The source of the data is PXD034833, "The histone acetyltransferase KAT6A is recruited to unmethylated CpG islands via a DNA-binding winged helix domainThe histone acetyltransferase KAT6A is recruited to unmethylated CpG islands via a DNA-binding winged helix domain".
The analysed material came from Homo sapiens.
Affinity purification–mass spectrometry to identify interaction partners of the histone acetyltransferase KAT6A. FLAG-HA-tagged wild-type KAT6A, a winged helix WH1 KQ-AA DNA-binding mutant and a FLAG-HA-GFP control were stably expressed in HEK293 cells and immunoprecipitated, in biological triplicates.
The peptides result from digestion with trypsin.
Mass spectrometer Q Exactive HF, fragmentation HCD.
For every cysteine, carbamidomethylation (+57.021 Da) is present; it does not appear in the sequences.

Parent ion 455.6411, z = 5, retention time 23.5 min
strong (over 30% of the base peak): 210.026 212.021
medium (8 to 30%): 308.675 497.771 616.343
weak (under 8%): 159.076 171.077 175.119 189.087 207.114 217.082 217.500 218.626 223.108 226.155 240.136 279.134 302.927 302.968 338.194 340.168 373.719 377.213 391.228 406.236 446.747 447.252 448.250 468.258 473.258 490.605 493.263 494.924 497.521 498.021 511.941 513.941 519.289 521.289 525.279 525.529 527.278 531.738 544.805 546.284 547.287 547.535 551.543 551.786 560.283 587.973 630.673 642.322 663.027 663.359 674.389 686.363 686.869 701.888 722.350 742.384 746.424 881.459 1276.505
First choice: ASEPKEVMGEKKESKPAATTR 0.99
Theoretical neutral mass: 2273.1685 Da | Cleavages seen: 14 of 20 | From protein: Mitochondrial inner membrane m-AAA protease component AFG3L2 (AFG3L2, Q9Y4W6) | Position in protein: 86-106 | Protein's organism: Homo sapiens | Observed mass: 2273.169 Da | Residues the ladder does not order: A1-S2, E6-V7, G9-E10, K12-E13, S14-K15
Fragment assignments:
308.68  y6++
616.34  y6
519.29  y5
663.36  y18+++ M+1
511.94  y14+++
448.25  y4
468.26  y13+++
175.12  y1
663.03  y18+++
544.81  y10++
701.89  y13++
881.46  y16++
159.08  b2
630.67  y17+++
587.97  y16+++
377.21  y3
722.35  b13++
406.24  y11+++